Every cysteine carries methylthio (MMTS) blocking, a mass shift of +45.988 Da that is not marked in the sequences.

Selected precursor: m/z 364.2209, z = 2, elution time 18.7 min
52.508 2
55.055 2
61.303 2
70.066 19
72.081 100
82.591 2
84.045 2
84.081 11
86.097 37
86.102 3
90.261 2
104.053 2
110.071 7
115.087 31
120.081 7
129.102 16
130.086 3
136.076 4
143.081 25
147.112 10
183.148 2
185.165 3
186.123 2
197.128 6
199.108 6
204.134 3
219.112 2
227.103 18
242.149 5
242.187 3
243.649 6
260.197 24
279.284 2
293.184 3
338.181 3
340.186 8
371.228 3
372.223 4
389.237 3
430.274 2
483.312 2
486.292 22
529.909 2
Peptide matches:
- AAVPELK (99%)
Monoisotopic mass: 726.4276 Da
Mass error: -0.5 ppm
Matched intensity: 86%
Bonds covered: 5 of 6
Protein match: Malate dehydrogenase, mitochondrial (LOC103509286, A0A3Q0IXQ7)
Position in protein: 230-236
Species: Diaphorina citri
Peak assignments: [(70.066, "P immonium"), (72.081, "V immonium"), (84.045, "E-18 immonium"), (84.081, "K-17 immonium"), (86.097, "L/I immonium"), (115.087, "a2"), (129.102, "y1-18"), (130.086, "y1-17"), (143.081, "b2"), (147.112, "y1"), (197.128, "int. VP"), (199.108, "int. PE-28"), (227.103, "int. PE"), (242.149, "b3"), (242.187, "y2-18"), (243.649, "y4(2+)"), (260.197, "y2"), (293.184, "y5(2+)"), (340.186, "int. PEL"), (371.228, "y3-18"), (389.237, "y3"), (486.292, "y4")]

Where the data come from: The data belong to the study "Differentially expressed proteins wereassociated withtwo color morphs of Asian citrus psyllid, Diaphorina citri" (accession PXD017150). The sample is from Diaphorina citri. Protein cleavage by trypsin. Mass spectrometer: Q Exactive.